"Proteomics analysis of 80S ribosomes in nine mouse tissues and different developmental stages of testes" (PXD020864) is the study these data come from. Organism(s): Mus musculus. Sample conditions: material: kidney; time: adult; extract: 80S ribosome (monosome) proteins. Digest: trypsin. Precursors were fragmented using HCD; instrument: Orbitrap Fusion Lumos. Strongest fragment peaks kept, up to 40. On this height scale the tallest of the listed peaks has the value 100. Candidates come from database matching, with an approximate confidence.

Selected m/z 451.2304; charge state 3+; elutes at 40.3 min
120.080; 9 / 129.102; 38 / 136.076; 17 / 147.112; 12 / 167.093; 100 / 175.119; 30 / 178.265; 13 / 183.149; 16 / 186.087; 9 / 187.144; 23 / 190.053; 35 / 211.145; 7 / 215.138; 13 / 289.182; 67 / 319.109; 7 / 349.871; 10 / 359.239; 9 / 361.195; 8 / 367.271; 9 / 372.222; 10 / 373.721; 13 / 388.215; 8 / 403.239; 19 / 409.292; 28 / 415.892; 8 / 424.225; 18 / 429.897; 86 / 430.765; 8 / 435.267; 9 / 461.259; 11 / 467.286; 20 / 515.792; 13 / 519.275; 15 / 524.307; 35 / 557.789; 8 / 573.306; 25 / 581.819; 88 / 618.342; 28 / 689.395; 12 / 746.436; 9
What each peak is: 581.819: y9^2+; 429.897: parent-64^3+; 289.182: y4^2+; 524.307: y8^2+; 190.053: b1; 175.119: y1; 573.306: y9-17^2+; 467.286: y7^2+; 403.239: y6^2+; 515.792: y8-17^2+; 461.259: y3-17; 349.871: y8^3+; 120.080: immonium F; 388.215: y9^3+
Peptide matches:
- [+42.0106]-M[+15.9949]DNKLDVFRR | 99%
Chemical formula: C57H94N18O18S | Bond coverage: 6 of 9 | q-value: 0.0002 | Species: Mus musculus | Neutral mass: 1350.669 Da | Stretches of unproven order: L5-D6, V7-R9